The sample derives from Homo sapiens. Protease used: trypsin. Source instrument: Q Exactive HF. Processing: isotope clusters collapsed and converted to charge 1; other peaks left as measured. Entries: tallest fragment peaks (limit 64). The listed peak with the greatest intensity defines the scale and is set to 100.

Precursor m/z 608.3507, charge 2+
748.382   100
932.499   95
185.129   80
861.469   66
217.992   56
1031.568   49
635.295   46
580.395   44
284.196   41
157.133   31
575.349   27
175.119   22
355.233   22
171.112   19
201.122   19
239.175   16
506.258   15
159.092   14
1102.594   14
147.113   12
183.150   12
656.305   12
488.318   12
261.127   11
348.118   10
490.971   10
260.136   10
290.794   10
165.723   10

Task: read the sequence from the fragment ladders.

The precursor, m/z 608.3507 with charge state 2+, has neutral mass 1214.687 Da.

y ions, from the C-terminus, starting at water plus a proton (19.018):
y1 175.119: +156.101 = R
y(n) 506.258: +331.139 = an unassigned stretch
y(n) 635.295: +129.037 = E
y(n) 748.382: +113.087 = L/I
y(n) 861.469: +113.087 = L/I
y(n) 932.499: +71.030 = A
y(n) 1031.568: +99.069 = V
y(n) 1102.594: +71.026 = A
End of the y ladder to MH+: 113.10 = L/I

b ladder from the N-terminus, baseline proton = 1.007:
b2 185.129: +184.122 = a gap that fits A + L/I (order open)
b3 284.196: +99.067 = V
b4 355.233: +71.037 = A

Together the steps give LAVALLE[331.139]R, with each open stretch written as its mass. Leu and Ile weigh the same, so both are written L.

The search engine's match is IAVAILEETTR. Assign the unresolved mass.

331.139: ETT, 331.138 by calculation
Peptide mass: 1214.687 Da (calculated).

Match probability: 99%
Annotated peaks: 157.133 (a2); 171.112 (int. AV); 175.119 (y1); 185.129 (b2); 284.196 (b3); 355.233 (b4); 506.258 (y4); 635.295 (y5); 748.382 (y6); 861.469 (y7); 932.499 (y8); 1031.568 (y9); 1102.594 (y10)